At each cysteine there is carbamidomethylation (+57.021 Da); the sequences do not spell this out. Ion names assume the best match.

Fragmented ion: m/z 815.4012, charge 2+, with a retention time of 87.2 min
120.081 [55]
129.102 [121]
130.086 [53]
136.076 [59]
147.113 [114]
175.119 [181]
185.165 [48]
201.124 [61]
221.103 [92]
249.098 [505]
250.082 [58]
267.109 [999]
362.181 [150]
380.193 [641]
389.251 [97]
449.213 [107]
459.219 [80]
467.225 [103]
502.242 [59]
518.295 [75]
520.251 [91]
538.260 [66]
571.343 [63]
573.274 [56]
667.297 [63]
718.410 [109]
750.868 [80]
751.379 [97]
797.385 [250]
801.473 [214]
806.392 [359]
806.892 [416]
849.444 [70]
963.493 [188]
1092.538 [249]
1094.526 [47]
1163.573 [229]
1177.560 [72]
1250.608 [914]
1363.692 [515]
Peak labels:
y1	175.119
y3	389.251
y4	518.295
y6	718.410
y7	849.444
y8	963.493
y9	1092.538
y10	1163.573
y11	1250.608
y12	1363.692
y13 2+	750.868
b2	267.109
b3	380.193
b4	467.225
b5	538.260
b6	667.297
b2-H2O	249.098
b3-H2O	362.181
b4-H2O	449.213
b5-H2O	520.251
parent-H2O 2+	806.392
parent-NH3 2+	806.892
int(IS)	201.124
Peptide: EHISAENMSLETLR, 0.99
PTMs: none; Mass error: +3.1 ppm; Order not fixed by the main ion series: S9-L10, T12-L13

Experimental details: Organism(s): Homo sapiens. The sample: material: glioblastoma cell line cells. Method used for fragmentation: HCD.